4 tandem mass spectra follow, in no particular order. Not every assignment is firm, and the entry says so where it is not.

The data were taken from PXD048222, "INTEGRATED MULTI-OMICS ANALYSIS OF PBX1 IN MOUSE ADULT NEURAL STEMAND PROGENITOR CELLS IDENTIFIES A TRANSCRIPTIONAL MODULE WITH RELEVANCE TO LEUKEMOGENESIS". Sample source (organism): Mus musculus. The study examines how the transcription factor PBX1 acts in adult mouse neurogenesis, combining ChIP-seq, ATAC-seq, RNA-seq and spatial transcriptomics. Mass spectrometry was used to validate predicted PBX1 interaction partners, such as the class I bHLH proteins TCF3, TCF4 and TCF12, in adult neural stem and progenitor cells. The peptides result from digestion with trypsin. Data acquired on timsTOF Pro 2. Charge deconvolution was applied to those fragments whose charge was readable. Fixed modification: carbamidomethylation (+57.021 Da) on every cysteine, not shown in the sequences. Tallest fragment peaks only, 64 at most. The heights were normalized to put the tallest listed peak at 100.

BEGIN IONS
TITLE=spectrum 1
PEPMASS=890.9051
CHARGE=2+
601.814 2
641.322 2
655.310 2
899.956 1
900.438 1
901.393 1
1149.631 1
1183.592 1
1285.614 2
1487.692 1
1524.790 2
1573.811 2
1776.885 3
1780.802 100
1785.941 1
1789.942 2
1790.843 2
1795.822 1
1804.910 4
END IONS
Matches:
1) KYEFSPQTLCCYGK | tentative
Matched peaks: 655.310: b5; 901.393: y7; 1780.802: precursor

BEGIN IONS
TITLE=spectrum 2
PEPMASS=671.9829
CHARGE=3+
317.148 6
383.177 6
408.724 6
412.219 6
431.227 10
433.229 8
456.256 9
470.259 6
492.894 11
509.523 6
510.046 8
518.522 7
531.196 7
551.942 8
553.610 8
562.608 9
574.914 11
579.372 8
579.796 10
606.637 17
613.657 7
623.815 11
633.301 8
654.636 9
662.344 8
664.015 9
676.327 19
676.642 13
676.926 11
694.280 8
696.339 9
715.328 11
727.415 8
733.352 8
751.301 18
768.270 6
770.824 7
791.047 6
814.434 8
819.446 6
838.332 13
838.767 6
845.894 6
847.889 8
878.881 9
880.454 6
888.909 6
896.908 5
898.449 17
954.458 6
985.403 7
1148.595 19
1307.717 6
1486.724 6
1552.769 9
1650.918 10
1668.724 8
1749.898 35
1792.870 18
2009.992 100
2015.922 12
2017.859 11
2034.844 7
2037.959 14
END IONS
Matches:
1) TRPTTLGSSQFSGSGMDER | fairly confident
Matched peaks: 456.256: b4; 579.796: b11-H2O++; 694.280: y6; 727.415: b7; 751.301: y7; 814.434: b8; 838.332: y8; 878.881: y17++; 985.403: y9

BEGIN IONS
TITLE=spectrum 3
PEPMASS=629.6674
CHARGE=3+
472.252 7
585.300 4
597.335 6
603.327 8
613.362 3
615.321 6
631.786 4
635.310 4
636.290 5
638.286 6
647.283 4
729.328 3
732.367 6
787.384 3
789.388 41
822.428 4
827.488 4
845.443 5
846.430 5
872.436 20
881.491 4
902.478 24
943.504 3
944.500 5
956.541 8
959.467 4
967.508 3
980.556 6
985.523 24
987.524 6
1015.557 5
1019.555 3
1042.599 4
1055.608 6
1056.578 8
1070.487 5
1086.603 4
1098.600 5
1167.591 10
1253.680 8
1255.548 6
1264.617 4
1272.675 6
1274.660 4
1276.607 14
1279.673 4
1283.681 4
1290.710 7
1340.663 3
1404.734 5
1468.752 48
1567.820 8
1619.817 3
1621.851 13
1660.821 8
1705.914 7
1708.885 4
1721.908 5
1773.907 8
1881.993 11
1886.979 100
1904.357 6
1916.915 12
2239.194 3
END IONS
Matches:
1) LLDKDTGELLGEYVGHK | fairly confident
Matched peaks: 603.327: y5; 732.367: y6; 789.388: y7; 872.436: b8; 902.478: y8; 967.508: b9-H2O; 985.523: b9; 1015.557: y9; 1098.600: b10; 1660.821: y15; 1773.907: y16; 1886.979: precursor

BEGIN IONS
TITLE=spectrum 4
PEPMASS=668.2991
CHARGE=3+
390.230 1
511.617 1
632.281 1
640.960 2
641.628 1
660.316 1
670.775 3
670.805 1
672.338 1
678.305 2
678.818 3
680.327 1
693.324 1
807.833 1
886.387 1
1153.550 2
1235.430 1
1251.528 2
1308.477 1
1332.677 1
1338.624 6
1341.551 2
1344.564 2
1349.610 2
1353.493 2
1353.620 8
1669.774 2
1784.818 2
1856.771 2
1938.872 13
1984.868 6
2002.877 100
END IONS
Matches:
1) M(+15.99)ADFHKEELDEHDKDK | fairly confident
Matched peaks: 390.230: y3; 693.324: y11++; 886.387: y7; 1344.564: b11-NH3; 1669.774: y13; 1784.818: y14; 1856.771: b15; 2002.877: precursor